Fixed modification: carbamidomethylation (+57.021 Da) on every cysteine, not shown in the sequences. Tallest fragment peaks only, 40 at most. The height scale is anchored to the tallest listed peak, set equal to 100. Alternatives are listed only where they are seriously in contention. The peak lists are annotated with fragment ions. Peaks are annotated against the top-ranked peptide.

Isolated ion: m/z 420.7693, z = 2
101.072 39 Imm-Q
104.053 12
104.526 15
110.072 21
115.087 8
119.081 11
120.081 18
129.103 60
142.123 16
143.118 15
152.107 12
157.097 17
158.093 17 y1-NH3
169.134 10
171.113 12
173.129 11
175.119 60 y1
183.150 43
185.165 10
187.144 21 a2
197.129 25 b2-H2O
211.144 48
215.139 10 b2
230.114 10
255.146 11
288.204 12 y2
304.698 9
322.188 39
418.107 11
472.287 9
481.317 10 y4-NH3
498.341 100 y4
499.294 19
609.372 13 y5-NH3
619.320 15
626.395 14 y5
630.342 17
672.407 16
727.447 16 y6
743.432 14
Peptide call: LTQPLLR (99%)
Elemental formula: C38H69N11O10 | Theoretical neutral mass: 839.5229 Da | Precursor mass error: +1.4 ppm | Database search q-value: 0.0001 | From protein: Periplasmic nitrate reductase (napA, Q7WIQ1) | Residues: 97-103 | Organism: Bordetella bronchiseptica | Neutral mass: 839.524 Da

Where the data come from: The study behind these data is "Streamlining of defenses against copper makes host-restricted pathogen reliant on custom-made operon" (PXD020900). Sample from Bordetella bronchiseptica. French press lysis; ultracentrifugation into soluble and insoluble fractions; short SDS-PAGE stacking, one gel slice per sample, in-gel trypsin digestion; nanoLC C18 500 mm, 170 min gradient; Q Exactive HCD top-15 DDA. The sample: material: cells; medium: Stainer-Scholte medium. Proteolysis was carried out with trypsin. Data acquired on Q Exactive.